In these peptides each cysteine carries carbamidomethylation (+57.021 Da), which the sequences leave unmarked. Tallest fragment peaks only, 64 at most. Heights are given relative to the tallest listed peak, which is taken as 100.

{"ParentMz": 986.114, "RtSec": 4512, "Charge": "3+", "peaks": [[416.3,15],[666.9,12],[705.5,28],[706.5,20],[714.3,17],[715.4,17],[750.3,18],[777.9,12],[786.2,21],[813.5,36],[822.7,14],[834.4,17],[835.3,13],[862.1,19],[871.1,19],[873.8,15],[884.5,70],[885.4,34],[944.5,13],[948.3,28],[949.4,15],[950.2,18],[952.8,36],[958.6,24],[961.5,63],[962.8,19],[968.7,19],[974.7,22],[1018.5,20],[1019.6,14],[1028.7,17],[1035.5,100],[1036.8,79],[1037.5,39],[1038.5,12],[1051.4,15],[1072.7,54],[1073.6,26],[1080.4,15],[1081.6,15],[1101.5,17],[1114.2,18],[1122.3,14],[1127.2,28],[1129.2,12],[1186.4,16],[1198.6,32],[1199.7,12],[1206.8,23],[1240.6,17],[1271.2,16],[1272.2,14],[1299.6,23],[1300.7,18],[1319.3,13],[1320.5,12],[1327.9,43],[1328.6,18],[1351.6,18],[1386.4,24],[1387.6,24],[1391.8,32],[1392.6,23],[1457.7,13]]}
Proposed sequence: KSACPAVVAPVCGSDASTYSNECELQR [firm, 99%]
Mods: only the fixed ones
Monoisotopic mass: 2955.3161 Da
Share of listed intensity explained: 50%
Cleavages seen: 13 of 26
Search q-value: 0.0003
Measured neutral mass: 2955.320 Da
Stretches of unproven order: K1-V7, P10-C12, G13-D15, A16-S17, S20-N21, C23-E24
Fragment ions:
416.3  y3
705.5  y5
714.3  b7
750.3  b15^2
813.5  b8
834.4  y6
871.1  b18-18^2
884.5  b9
885.4  b9 13C
961.5  b19^2
1035.5  y8
1036.8  y18^2
1072.7  y19^2
1122.3  y20^2
1198.6  y9
1199.7  y9 13C
1240.6  b12
1271.2  b24^2
1299.6  y10
1300.7  y10 13C
1327.9  b25^2
1391.8  b26^2
1457.7  y12

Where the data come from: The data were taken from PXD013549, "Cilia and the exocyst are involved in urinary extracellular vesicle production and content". The sample material stems from Canis lupus familiaris. Experimental condition: strain: MDCK; material: extracellular vesicles from conditioned medium; medium: MEM with 5% exosome-depleted FBS; extract: ultracentrifugation pellet, tryptic digest. Protease: trypsin. Acquired on LTQ Orbitrap Elite. Fragment m/z values are accurate only to about 0.5.